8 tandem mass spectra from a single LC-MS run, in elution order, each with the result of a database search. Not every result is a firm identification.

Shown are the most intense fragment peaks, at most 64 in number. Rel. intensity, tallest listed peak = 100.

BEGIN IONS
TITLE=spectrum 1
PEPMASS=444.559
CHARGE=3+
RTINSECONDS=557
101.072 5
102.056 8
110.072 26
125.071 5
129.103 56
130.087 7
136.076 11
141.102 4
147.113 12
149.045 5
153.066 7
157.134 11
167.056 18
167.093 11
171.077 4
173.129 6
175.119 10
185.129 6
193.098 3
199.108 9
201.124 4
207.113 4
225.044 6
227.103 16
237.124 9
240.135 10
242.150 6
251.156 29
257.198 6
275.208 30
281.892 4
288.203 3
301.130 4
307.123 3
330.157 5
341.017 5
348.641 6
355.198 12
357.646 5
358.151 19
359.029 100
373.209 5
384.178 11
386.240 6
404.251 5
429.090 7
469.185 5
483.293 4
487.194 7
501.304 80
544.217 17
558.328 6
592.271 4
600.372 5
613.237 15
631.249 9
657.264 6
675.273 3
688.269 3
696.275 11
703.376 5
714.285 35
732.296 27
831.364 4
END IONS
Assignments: 147.113 y1, 275.208 y2, 404.251 y3, 501.304 y4, 251.156 y4^2, 600.372 y5, 358.151 b2, 487.194 b3, 544.217 b4, 631.249 b5, 732.296 b6, 831.364 b7, 129.103 y1-H2O, 130.087 y1-NH3, 257.198 y2-H2O, 386.240 y3-H2O, 483.293 y4-H2O, 242.150 y4-H2O^2, 469.185 b3-H2O, 613.237 b5-H2O, 307.123 b5-H2O^2, 714.285 b6-H2O, 357.646 b6-H2O^2, 167.093 a1, 330.157 a2, 173.129 internal TV-CO, 199.108 internal PE-CO, 201.124 internal TV, 227.103 internal PE, 355.198 internal PEK, 102.056 imm(E), 110.072 imm(H), 136.076 imm(Y)
Best candidate: H(+57.02)YEGSTVPEKK 55%; alternatively (+57.02)-HYEGSTVPEKK 20%
The site of the modification is ambiguous.
Observed mass: 1330.655 Da

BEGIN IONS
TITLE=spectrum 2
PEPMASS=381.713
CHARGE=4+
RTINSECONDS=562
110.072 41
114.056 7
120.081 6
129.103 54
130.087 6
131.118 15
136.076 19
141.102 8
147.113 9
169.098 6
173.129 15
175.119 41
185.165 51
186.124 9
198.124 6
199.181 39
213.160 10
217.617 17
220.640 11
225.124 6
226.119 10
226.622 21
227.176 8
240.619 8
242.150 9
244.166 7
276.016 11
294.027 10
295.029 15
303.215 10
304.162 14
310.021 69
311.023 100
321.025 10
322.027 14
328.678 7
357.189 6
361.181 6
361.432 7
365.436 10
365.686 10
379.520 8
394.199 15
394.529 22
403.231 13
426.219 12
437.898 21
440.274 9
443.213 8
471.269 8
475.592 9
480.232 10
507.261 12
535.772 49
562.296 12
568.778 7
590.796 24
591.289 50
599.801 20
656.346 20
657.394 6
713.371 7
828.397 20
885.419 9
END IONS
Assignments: 175.119 y1, 303.215 y2, 440.274 y3, 220.640 y3^2, 713.371 y5, 357.189 y5^2, 828.397 y6, 885.419 y7, 443.213 y7^2, 507.261 y8^2, 535.772 y9^2, 599.801 y10^2, 656.346 y11^2, 437.898 y11^3, 475.592 y12^3, 213.160 b2, 590.796 y10-H2O^2, 591.289 y10-NH3^2, 185.165 a2, 110.072 imm(H)
Best candidate: VLLQGKGDSE(+57.02)HKR 60%; alternatively VLLQGKGDSEH(+57.02)KR 10%; alternatively VLLQGKGD(+57.02)SEHKR 5%
The site of the modification is ambiguous.
Observed mass: 1522.823 Da

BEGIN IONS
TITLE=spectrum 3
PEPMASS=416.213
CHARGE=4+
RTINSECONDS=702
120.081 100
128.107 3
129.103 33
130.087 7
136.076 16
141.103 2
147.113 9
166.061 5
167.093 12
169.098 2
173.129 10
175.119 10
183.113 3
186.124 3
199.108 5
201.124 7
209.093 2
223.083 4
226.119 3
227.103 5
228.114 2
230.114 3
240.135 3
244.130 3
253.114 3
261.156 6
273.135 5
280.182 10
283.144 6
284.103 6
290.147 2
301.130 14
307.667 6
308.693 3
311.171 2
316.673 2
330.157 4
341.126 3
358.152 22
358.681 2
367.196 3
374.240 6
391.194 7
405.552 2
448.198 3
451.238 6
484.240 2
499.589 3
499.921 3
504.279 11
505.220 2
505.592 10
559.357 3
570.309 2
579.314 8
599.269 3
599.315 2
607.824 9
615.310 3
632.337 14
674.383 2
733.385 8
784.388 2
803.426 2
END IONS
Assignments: 147.113 y1, 261.156 y2, 374.240 y3, 559.357 y5, 280.182 y5^2, 674.383 y6, 803.426 y7, 579.314 y10^2, 451.238 y11^3, 505.592 y12^3, 505.220 b3, 253.114 b3^2, 330.157 b7^3, 129.103 y1-H2O, 130.087 y1-NH3, 244.130 y2-NH3, 570.309 y10-H2O^2, 283.144 a2, 186.124 internal GK, 199.108 internal PE-CO, 209.093 internal PE-H2O, 227.103 internal PE, 358.152 internal YH(+57.02), 484.240 internal PEKE, 599.269 internal PEKED, 120.081 imm(F), 136.076 imm(Y)
Best candidate: FYH(+57.02)PEKEDGKLNK 35%; alternatively (+57.02)-FYHPEKEDGKLNK 20%; alternatively FYHPEK(+57.02)EDGKLNK 15%
The site of the modification is ambiguous.
Observed mass: 1660.823 Da

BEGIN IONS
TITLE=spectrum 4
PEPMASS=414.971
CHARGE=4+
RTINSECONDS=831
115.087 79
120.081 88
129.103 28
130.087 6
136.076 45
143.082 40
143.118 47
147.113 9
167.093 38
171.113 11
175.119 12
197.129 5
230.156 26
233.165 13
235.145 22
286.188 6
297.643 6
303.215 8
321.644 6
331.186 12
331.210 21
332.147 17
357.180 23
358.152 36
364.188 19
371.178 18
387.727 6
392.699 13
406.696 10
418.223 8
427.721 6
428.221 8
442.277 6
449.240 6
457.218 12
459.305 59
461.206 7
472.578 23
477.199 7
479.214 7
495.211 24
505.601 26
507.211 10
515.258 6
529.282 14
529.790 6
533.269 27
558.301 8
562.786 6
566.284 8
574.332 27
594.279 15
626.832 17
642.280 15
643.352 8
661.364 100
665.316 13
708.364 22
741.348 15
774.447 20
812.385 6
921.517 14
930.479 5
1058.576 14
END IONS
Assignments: 147.113 y1, 303.215 y2, 459.305 y4, 230.156 y4^2, 574.332 y5, 661.364 y6, 331.186 y6^2, 774.447 y7, 387.727 y7^2, 921.517 y8, 1058.576 y9, 529.790 y9^2, 626.832 y10^2, 418.223 y10^3, 708.364 y11^2, 472.578 y11^3, 505.601 y12^3, 529.282 y13^3, 143.082 b2, 129.103 y1-H2O, 130.087 y1-NH3, 286.188 y2-NH3, 442.277 y4-NH3, 643.352 y6-H2O, 533.269 b9-H2O^2, 115.087 a2, 143.118 internal AV-CO, 171.113 internal AV, 332.147 internal H(+57.02)H, 358.152 internal YH(+57.02), 457.218 internal VYH(+57.02), 479.214 internal H(+57.02)HF, 495.211 internal YH(+57.02)H, 594.279 internal VYH(+57.02)H, 642.280 internal YH(+57.02)HF, 120.081 imm(F), 136.076 imm(Y)
Best candidate: AAVYH(+57.02)HFISDGVRK 65%; alternatively AAVYHH(+57.02)FISDGVRK 10%
The site of the modification is ambiguous.
Observed mass: 1655.855 Da

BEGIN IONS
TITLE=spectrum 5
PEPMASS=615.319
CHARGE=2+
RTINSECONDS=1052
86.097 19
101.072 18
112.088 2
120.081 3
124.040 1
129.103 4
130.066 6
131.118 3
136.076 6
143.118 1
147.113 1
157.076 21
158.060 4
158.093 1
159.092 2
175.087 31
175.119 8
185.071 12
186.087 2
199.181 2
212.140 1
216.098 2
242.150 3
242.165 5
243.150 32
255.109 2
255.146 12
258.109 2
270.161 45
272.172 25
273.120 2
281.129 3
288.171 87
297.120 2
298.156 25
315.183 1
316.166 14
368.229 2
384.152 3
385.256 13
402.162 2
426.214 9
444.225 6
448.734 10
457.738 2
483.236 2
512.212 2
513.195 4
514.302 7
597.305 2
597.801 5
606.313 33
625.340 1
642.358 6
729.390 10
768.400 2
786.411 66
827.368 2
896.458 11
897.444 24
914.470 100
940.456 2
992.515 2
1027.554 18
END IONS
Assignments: 175.119 y1, 272.172 y2, 385.256 y3, 514.302 y4, 642.358 y5, 729.390 y6, 786.411 y7, 914.470 y8, 457.738 y8^2, 1027.554 y9, 316.166 b2, 444.225 b3, 158.093 y1-NH3, 255.146 y2-NH3, 368.229 y3-NH3, 768.400 y7-H2O, 896.458 y8-H2O, 897.444 y8-NH3, 448.734 y8-H2O^2, 298.156 b2-H2O, 426.214 b3-H2O, 483.236 b4-H2O, 827.368 b7-H2O, 940.456 b8-H2O, 175.087 a1, 288.171 a2, 606.313 precursor-H2O^2, 186.087 internal QG, 216.098 internal SQ, 242.150 internal LQ, 255.109 internal QGS-H2O, 258.109 internal QE, 273.120 internal QGS, 402.162 internal GSQE, 86.097 imm(L/I), 101.072 imm(Q), 112.088 imm(R-NH3), 159.092 imm(W)
Best candidate: W(+15.99)LQGSQELPR 90%
Formula: C54H84N16O17
Bond coverage: 9 of 9
Observed mass: 1228.623 Da
Order not shown by the fragments: none

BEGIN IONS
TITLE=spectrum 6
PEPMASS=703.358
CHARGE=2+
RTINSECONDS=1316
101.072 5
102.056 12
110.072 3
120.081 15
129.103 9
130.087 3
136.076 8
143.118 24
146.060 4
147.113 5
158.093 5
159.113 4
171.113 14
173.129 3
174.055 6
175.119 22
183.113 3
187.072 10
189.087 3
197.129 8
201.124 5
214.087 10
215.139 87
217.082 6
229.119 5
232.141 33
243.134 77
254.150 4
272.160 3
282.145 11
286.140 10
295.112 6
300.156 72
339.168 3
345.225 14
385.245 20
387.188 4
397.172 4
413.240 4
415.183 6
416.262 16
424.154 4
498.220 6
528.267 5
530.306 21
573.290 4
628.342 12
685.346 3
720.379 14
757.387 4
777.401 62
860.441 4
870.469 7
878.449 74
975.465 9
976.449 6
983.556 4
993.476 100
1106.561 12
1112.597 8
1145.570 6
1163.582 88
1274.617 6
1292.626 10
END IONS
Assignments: 175.119 y1, 232.141 y2, 345.225 y3, 416.262 y4, 530.306 y5, 720.379 y6, 777.401 y7, 878.449 y8, 993.476 y9, 1106.561 y10, 1163.582 y11, 1292.626 y12, 243.134 b2, 300.156 b3, 413.240 b4, 528.267 b5, 158.093 y1-NH3, 860.441 y8-H2O, 975.465 y9-H2O, 976.449 y9-NH3, 1145.570 y11-H2O, 573.290 y11-H2O^2, 1274.617 y12-H2O, 282.145 b3-H2O, 215.139 a2, 272.160 a3, 385.245 a4, 143.118 internal GL-CO, 171.113 internal GL, 187.072 internal EG, 189.087 internal DT-CO, 201.124 internal LD-CO, 217.082 internal DT, 229.119 internal LD, 286.140 internal GLD, 387.188 internal GLDT, 415.183 internal EGLD, 102.056 imm(E)
Best candidate: LEGLDTGW(+3.99)NALGR 90%
Formula: C60H96N18O21
Bond coverage: 12 of 12
Observed mass: 1404.701 Da
Order not shown by the fragments: none

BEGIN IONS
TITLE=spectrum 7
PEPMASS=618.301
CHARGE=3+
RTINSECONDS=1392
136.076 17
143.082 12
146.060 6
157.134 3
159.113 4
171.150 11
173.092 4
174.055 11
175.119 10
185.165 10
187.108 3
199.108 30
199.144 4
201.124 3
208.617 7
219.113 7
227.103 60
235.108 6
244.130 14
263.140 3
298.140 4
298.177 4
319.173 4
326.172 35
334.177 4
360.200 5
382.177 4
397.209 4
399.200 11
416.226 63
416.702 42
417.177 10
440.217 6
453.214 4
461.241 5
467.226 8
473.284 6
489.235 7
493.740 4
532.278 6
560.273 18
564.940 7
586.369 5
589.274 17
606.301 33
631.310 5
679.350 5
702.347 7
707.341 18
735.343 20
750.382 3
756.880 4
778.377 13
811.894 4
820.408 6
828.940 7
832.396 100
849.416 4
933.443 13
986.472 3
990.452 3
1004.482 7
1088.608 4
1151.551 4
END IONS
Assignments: 175.119 y1, 319.173 y3, 416.226 y4, 208.617 y4^2, 606.301 y5, 735.343 y6, 832.396 y7, 416.702 y7^2, 933.443 y8, 467.226 y8^2, 1004.482 y9, 1151.551 y10, 143.082 b2, 631.310 b6, 702.347 b7, 849.416 b8, 399.200 y4-NH3, 589.274 y5-NH3, 986.472 y9-H2O, 493.740 y9-H2O^2, 173.092 internal AT, 199.108 internal TP, 219.113 internal AF, 227.103 internal PE, 235.108 internal YA, 263.140 internal VY, 298.140 internal APE, 326.172 internal PEV, 334.177 internal VYA, 382.177 internal YAF, 397.209 internal APEV, 417.177 internal PEW(+3.99), 453.214 internal YAFA, 489.235 internal PEVY, 560.273 internal PEVYA, 707.341 internal PEVYAF, 136.076 imm(Y)
Best candidate: AAPEVYAFATPEW(+3.99)PGSR 90%
Formula: C85H121N21O26
Bond coverage: 11 of 16
Observed mass: 1851.881 Da
Order not shown by the fragments: P3-Y6, G15-S16

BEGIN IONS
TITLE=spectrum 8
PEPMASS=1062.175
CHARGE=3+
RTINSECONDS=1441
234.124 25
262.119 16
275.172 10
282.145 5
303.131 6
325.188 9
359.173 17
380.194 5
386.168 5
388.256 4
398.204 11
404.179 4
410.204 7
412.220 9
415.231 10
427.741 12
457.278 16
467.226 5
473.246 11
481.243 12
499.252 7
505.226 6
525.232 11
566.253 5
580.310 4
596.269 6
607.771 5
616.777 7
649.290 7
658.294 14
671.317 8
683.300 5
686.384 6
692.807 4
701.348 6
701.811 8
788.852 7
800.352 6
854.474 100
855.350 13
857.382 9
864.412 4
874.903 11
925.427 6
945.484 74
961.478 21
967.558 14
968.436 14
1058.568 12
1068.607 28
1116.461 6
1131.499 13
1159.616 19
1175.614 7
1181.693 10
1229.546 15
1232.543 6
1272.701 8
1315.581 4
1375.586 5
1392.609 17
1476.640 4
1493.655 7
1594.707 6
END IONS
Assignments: -
Best candidate: unidentified
Observed mass: 3183.503 Da

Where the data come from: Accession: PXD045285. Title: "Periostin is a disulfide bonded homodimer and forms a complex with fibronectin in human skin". The sample was prepared from Homo sapiens. Conditions of this sample: material: skin; fraction: lower gel band. The proteins were cleaved with trypsin. Instrument used: Orbitrap Eclipse. Fragmentation used: HCD.